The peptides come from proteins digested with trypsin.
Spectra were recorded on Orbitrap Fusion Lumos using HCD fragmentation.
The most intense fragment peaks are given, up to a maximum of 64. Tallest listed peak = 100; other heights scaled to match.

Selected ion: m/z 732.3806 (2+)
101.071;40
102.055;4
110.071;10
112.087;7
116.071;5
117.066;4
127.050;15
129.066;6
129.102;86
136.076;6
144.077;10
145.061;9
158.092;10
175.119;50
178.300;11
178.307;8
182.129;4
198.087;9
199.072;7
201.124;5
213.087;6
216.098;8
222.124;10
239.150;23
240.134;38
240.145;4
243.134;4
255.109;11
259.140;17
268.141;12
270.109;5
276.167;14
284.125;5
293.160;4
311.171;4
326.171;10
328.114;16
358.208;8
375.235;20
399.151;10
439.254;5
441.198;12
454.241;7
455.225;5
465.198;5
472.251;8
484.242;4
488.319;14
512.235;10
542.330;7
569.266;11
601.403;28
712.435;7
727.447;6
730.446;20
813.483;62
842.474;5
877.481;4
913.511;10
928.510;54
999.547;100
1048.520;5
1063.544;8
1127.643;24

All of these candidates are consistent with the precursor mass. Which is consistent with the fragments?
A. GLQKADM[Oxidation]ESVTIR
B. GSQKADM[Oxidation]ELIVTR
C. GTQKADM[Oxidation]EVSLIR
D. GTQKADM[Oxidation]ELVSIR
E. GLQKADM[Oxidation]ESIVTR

Candidate B. Per candidate, the matched b and y ions number 2 for A, 10 for B, 2 for C, 2 for D and 4 for E.

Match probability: 0.99
Peak assignments:
  175.119 y1
  276.167 y2
  375.235 y3
  488.319 y4
  601.403 y5
  730.446 y6
  877.481 y7
  1063.544 y9
  145.061 b2
  472.251 b5
  158.092 y1-NH3
  259.140 y2-NH3
  358.208 y3-NH3
  712.435 y6-H2O
  813.483 y7-CH4SO
  928.510 y8-CH4SO
  999.547 y9-CH4SO
  1127.643 y10-CH4SO
  127.050 b2-H2O
  255.109 b3-H2O
  454.241 b5-H2O
  455.225 b5-NH3
  569.266 b6-H2O
  117.066 a2
  101.071 imm. Q
  102.055 imm. E
  112.087 imm. R-NH3